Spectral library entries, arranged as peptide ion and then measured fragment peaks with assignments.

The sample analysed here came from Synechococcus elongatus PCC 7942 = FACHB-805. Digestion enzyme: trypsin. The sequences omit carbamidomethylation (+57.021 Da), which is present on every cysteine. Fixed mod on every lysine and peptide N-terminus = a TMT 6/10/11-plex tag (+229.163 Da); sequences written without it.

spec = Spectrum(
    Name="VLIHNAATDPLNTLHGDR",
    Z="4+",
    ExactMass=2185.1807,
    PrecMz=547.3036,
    peaks={110.072: (100, "immonium H"), 136.076: 9, 158.092: (8, "y1-17"), 175.119: (31, "y1"), 183.149: 9, 190.111: 7, 191.115: 7, 211.986: 14, 212.536: 10, 212.543: 8, 230.170: (64, "whole tag"), 242.617: (9, "y4^2"), 245.181: 16, 247.197: 9, 248.181: 75, 329.239: (19, "b1"), 346.737: (23, "b4^2"), 347.167: (16, "y3"), 376.276: 8, 402.184: 20, 403.758: (35, "b5^2"), 414.328: (9, "a2"), 439.277: (28, "b6^2"), 442.322: (37, "b2"), 474.795: (11, "b7^2"), 484.226: (29, "y4"), 516.313: (9, "b8-18^2"), 529.301: 8, 534.345: 12, 555.407: (52, "b3"), 573.826: (9, "b9-18^2"), 574.322: (12, "b9-17^2"), 582.833: (31, "b9^2"), 597.311: (11, "y5"), 692.466: (8, "b4"), 698.358: (13, "y6"), 741.428: 8, 812.402: (24, "y7"), 940.577: 10, 1022.538: (13, "y9")}
)
Assignment confidence: firm, 99%

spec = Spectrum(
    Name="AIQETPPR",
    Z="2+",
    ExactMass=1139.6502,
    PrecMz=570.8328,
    peaks={112.087: (7, "immonium R-17"), 158.093: (6, "y1-17"), 159.998: 18, 161.096: 7, 168.138: 5, 173.150: 9, 174.134: 6, 175.119: (19, "y1"), 186.153: 8, 189.090: 13, 211.888: 8, 211.896: 72, 230.170: (100, "whole tag"), 245.181: 14, 247.197: 19, 248.181: 86, 255.146: (10, "y2-17"), 263.192: 9, 273.213: (8, "a1"), 301.208: (14, "b1"), 352.198: (23, "y3-17"), 363.164: 6, 363.231: 6, 364.147: 30, 364.236: 6, 369.225: (15, "y3"), 414.291: (15, "b2"), 438.255: 10, 438.304: 20, 470.272: (17, "y4"), 481.281: 5, 542.350: (11, "b3"), 548.819: 6, 643.398: (8, "a4"), 671.394: (25, "b4"), 728.414: 9, 772.441: (14, "b5"), 840.458: (9, "y7"), 983.532: 14, 986.538: 37}
)
Assignment confidence: firm, 99%

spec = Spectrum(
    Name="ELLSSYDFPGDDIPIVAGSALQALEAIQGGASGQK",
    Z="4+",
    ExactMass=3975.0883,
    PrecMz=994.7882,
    peaks={120.081: (30, "immonium F"), 136.076: (11, "immonium Y"), 183.150: (27, "IP-28 internal"), 211.144: (30, "IP internal"), 230.171: (23, "whole tag"), 270.109: (20, "PGD internal"), 310.213: (18, "PIV internal"), 359.213: (12, "b1"), 376.276: (33, "y1"), 381.250: (8, "PIVA internal"), 385.136: (100, "PGDD internal"), 470.225: 14, 472.297: (18, "b2"), 498.220: (13, "PGDDI internal"), 504.335: (9, "y2"), 561.356: (30, "y3"), 585.381: (25, "b3"), 596.341: 9, 648.388: (32, "y4"), 672.413: (16, "b4"), 719.425: (11, "y5"), 741.435: (8, "b5-18"), 759.445: (16, "b5"), 776.446: (20, "y6"), 833.468: (62, "y7"), 837.483: 8, 908.521: 12, 922.508: (9, "b6"), 944.501: (13, "y8-17"), 961.527: (35, "y8"), 1037.536: (92, "b7"), 1074.611: (15, "y9"), 1145.648: (15, "y10"), 1156.610: (12, "a8"), 1184.605: (66, "b8"), 1274.692: (12, "y11"), 1387.776: (8, "y12"), 1458.813: (9, "y13"), 1568.733: (27, "b12"), 1681.817: (12, "b13")}
)
Assignment confidence: good, 90%

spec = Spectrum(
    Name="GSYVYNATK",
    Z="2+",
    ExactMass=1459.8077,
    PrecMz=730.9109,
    peaks={136.076: (7, "immonium Y"), 159.998: 8, 173.150: 9, 175.119: 10, 186.153: 8, 213.396: 36, 230.170: (100, "whole tag"), 248.181: 23, 273.212: 5, 287.192: (8, "b1"), 301.207: 7, 346.229: (7, "a2"), 374.224: (20, "b2"), 376.276: (28, "y1"), 415.251: 6, 477.324: (20, "y2"), 509.293: (17, "a3"), 537.288: (29, "b3"), 548.361: (7, "y3"), 608.360: (19, "a4"), 636.356: (34, "b4"), 662.404: (18, "y4"), 694.373: 19, 712.382: 21, 712.426: 8, 722.401: (13, "precursor-17^2"), 771.425: (6, "a5"), 799.420: (16, "b5"), 825.467: (27, "y5"), 913.463: (23, "b6"), 924.536: (9, "y6"), 984.499: (10, "b7"), 1085.548: (6, "b8"), 1103.561: 5, 1231.650: 8, 1288.680: 7, 1289.669: 7, 1303.687: 15, 1304.691: 17, 1306.696: 63}
)
Assignment confidence: firm, 99%

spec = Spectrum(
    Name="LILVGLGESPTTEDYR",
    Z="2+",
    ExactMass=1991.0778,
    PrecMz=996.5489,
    peaks={110.072: 12, 120.081: 11, 136.076: (25, "immonium Y"), 158.093: (8, "y1-17"), 173.150: 8, 175.119: (31, "y1"), 186.153: 6, 188.160: 6, 199.108: (6, "PT internal"), 227.103: 7, 230.170: (92, "whole tag"), 248.181: 54, 315.260: (23, "a1"), 321.156: (7, "y2-17"), 338.182: (100, "y2"), 343.255: (65, "b1"), 358.229: 5, 376.276: 10, 428.343: (8, "a2"), 453.210: (5, "y3"), 456.339: (51, "b2"), 541.427: (7, "a3"), 569.423: (46, "b3"), 668.491: (19, "b4"), 701.368: 6, 725.513: (15, "b5"), 778.442: 5, 968.431: (10, "y8"), 1024.665: (6, "b8"), 1154.499: (9, "y10"), 1324.603: (14, "y12"), 1325.606: (20, "y12 13C"), 1423.672: (10, "y13"), 1424.674: (12, "y13 13C"), 1536.756: (10, "y14"), 1537.758: (15, "y14 13C"), 1649.837: (6, "y15"), 1650.847: (11, "y15 13C"), 1835.963: 10, 1837.977: 14}
)
Assignment confidence: firm, 99%